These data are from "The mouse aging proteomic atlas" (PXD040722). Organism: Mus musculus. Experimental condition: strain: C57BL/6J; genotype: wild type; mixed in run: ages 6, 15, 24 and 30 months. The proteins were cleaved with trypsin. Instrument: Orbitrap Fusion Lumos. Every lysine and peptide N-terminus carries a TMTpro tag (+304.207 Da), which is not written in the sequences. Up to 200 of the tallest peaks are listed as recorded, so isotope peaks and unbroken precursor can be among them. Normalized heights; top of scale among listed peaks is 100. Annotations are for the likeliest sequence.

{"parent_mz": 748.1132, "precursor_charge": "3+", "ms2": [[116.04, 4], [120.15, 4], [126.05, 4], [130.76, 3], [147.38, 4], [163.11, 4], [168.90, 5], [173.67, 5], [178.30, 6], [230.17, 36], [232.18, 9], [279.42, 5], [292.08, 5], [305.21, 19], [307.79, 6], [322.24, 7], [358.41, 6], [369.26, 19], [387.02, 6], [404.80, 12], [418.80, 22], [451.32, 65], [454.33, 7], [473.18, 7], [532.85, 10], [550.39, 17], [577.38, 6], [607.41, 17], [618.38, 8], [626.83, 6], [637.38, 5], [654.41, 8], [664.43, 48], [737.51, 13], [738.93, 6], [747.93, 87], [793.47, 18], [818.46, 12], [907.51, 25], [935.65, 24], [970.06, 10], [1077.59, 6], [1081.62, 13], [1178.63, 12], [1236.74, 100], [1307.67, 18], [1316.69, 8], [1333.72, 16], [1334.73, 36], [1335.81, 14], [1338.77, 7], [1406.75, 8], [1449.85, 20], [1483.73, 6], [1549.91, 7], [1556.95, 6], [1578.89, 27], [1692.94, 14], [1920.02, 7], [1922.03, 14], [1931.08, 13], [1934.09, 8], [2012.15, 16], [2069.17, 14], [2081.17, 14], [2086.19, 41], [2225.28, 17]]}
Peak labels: cleaved tag = 305.21, b(1)++ = 369.26, b(2)++ = 418.80, y(1) = 451.32, b(4)++ = 532.85, y(2) = 550.39, y(3) = 607.41, y(4) = 664.43, b(1) = 737.51, y(5) = 793.47, b(10)++ = 818.46, y(6) = 907.51, b(3) = 935.65, y(9) = 1178.63, b(6) = 1236.74, y(10) = 1307.67, b(7) = 1335.81, b(8) = 1449.85, b(9) = 1578.89, b(11) = 1692.94
Top hit: KVVEGDVNEGGVK
P(correct): 0.99
Mods: only the fixed ones; Monoisotopic mass: 2241.3150 Da; Precursor error: +1.2 ppm; Matched intensity: 49%; Backbone bonds with an ion: 11 of 12; Taxon: Mus musculus; Residues whose order the peaks leave open: G5-D6